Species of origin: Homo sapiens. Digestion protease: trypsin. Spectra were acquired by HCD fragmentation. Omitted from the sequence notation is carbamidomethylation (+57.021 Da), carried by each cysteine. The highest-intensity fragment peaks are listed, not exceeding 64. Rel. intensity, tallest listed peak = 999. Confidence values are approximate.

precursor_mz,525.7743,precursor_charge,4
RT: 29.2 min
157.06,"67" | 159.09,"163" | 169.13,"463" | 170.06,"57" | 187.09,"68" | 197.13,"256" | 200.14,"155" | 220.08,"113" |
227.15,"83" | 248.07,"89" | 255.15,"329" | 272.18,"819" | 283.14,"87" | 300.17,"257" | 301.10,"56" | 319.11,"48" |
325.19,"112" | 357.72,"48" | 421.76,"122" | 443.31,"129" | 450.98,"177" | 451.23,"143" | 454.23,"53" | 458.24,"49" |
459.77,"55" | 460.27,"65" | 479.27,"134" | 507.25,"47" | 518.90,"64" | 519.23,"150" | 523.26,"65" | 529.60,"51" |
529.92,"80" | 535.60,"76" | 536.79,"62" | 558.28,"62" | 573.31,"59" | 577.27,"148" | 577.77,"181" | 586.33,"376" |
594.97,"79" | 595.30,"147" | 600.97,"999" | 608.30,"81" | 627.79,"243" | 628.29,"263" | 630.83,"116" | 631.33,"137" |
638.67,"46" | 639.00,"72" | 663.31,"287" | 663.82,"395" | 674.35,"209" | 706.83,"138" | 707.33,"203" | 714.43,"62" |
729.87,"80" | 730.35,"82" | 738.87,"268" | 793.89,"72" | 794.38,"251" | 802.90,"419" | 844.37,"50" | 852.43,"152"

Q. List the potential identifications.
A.
* WLPVQESSTDDKKPGERK (99%)

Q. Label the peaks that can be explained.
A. 159.09 (immonium W) | 169.13 (internal-PV-CO) | 197.13 (internal-PV) | 272.18 (a2) | 300.17 (b2) | 325.19 (internal-PVQ) | 357.72 (y6(2+)) | 421.76 (y7(2+)) | 450.98 (y16(4+)) | 451.23 (y16(4+) iso1) | 454.23 (internal-PVQE) | 479.27 (y8(2+)) | 535.60 (y14(3+)) | 536.79 (y9(2+)) | 586.33 (y5) | 600.97 (y16(3+)) | 628.29 (internal-PVQESS) | 630.83 (y11(2+)) | 631.33 (y11(2+) iso1) | 638.67 (y17(3+)) | 639.00 (y17(3+) iso1) | 674.35 (y12(2+)) | 714.43 (y6) | 729.87 (y13-H2O(2+)) | 730.35 (y13-NH3(2+)) | 738.87 (y13(2+)) | 793.89 (y14-H2O(2+)) | 794.38 (y14-NH3(2+)) | 802.90 (y14(2+)) | 852.43 (y15(2+))